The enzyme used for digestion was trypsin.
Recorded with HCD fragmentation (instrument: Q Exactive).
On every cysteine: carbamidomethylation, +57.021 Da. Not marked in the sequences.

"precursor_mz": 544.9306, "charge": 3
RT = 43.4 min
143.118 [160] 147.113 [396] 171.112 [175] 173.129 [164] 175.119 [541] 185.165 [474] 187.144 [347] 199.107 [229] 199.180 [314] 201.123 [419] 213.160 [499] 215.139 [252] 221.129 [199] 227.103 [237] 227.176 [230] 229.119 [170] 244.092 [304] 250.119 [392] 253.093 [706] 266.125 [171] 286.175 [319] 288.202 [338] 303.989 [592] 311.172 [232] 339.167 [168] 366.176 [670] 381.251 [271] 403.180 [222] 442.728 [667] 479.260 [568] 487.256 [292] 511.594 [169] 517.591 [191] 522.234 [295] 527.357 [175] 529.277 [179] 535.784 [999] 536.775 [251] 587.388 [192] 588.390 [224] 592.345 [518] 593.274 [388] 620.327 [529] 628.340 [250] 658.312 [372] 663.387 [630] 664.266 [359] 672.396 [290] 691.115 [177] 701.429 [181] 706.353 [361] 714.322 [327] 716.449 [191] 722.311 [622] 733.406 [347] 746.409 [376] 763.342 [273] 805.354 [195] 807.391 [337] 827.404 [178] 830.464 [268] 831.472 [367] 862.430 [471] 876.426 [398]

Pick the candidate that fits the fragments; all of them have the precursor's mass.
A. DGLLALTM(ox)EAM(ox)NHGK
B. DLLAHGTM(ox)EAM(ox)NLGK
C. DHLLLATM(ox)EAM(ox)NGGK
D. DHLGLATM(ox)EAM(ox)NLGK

C, peptide DHLLLATM(ox)EAM(ox)NGGK. Matched b and y ion counts: 1 for A, 2 for B, 9 for C and 3 for D.

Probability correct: 0.99
Fragment ions: 253.093 [b2]; 366.176 [b3]; 663.387 [b6]; 722.311 [y7]; 479.260 [b4]; 592.345 [b5]; 147.113 [y1]; 593.274 [y6]; 658.312 [y7-CH4SO]; 286.175 [internal LAT]; 522.234 [y5]; 805.354 [y8-CH4SO]; 529.277 [y6-CH4SO]